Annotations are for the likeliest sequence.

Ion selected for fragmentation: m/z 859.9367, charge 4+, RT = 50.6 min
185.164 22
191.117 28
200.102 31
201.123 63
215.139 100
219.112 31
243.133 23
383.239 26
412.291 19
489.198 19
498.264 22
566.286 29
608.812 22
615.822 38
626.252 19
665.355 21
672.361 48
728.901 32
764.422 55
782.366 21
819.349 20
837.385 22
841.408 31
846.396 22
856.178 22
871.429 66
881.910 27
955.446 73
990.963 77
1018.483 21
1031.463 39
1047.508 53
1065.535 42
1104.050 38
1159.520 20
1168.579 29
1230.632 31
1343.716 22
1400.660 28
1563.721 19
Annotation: none made
Top hit: none found
Observed mass: 3435.718 Da

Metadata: Sample conditions: material: plasma. The proteins had been digested by trypsin. Fragmented by HCD.